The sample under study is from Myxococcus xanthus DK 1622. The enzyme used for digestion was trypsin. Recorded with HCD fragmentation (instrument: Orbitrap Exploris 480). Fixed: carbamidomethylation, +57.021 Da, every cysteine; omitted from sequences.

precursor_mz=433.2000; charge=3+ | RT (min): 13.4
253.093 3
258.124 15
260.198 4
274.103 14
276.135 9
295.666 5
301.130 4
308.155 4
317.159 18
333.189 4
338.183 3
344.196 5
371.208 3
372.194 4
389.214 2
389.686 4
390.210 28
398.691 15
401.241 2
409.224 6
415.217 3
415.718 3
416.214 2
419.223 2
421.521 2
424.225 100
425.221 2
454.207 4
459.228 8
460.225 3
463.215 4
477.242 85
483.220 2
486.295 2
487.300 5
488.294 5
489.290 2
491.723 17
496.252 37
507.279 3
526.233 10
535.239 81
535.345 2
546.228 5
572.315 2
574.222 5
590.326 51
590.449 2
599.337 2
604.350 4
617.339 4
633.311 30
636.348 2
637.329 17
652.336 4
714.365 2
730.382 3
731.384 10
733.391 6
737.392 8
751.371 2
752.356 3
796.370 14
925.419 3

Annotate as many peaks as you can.
- y2, 338.183
- y3, 409.224
- y4, 496.252
- y5, 633.311
- y5 2+, 317.159
- y6, 796.370
- y6 2+, 398.691
- y7, 925.419
- y7 2+, 463.215
- y8 2+, 491.723
- y9 2+, 535.239
- y5-H2O 2+, 308.155
- y6-H2O 2+, 389.686
- y7-H2O 2+, 454.207
- y9-H2O 2+, 526.233
- internal SGE, 274.103

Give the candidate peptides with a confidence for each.
DISGEYHSAYR (prob. 0.99)
Probable second peptide in the scan: QFISGTGR (2+, m/z 433.23): b2 276.135, y3 333.189, y4 390.210, y5 477.242, y6 590.326, y7 737.392